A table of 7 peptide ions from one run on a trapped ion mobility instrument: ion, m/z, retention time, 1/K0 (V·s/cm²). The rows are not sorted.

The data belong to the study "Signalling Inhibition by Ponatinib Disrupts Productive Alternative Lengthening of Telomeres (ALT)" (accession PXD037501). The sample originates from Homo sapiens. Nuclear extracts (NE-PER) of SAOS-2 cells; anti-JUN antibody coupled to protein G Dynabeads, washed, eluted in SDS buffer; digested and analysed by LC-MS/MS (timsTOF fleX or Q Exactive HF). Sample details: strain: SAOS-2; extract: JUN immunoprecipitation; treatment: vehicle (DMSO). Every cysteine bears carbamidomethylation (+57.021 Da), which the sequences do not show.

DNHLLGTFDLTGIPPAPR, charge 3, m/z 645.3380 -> 1/K0 0.818, RT 76.2 min
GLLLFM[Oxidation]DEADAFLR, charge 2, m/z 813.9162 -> 1/K0 1.032, RT 83.5 min
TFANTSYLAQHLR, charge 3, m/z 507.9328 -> 1/K0 0.762, RT 40.1 min
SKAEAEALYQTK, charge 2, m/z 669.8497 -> 1/K0 0.896, RT 14.8 min
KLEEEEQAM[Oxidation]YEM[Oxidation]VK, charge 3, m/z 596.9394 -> 1/K0 0.827, RT 21.4 min
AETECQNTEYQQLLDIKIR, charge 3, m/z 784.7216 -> 1/K0 0.942, RT 63.3 min
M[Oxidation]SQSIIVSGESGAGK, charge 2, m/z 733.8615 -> 1/K0 0.943, RT 22.6 min